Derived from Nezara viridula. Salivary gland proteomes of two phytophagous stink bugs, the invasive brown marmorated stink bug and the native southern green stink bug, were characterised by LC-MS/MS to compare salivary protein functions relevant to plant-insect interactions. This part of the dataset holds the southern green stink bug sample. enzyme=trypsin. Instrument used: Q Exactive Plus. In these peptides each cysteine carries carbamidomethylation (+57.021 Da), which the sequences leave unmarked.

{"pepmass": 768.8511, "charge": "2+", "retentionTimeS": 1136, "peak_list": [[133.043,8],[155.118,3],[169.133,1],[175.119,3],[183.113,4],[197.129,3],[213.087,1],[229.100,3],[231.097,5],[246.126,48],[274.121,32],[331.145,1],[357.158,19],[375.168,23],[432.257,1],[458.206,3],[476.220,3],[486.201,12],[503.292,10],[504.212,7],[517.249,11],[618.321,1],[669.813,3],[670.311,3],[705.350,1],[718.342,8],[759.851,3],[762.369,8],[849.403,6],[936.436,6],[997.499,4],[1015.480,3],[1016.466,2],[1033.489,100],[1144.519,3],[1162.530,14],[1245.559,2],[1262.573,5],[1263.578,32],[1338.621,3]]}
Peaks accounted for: 175.119 (y1 +R), 432.257 (y4 +GSI), 503.292 (y5 +A), 618.321 (y6 +D), 705.350 (y7 +S), 762.369 (y8 +G), 849.403 (y9 +S), 936.436 (y10 +S), 1033.489 (y11 +P), 517.249 (y11++), 1162.530 (y12 +E), 1263.578 (y13 +T), 274.121 (b2 +CL), 375.168 (b3 +T), 504.212 (b4 +E), 1015.480 (y11-H2O), 1016.466 (y11-NH3), 1144.519 (y12-H2O), 1245.559 (y13-H2O), 357.158 (b3-H2O), 486.201 (b4-H2O), 133.043 (a1), 246.126 (a2), 476.220 (a4), 759.851 (p-H2O++), 213.087 (internal TE-H2O), 231.097 (internal TE)
Proposed sequence: CLTEPSSGSDAGSIR (very high, 99%)
Modifications: only the fixed ones; Elemental formula: C60H101N19O26S; Backbone bonds with an ion: 11 of 14; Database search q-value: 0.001; Observed mass: 1535.688 Da; Specificity: one end was not made by the enzyme; Order not shown by the fragments: C1-L2, G12-I14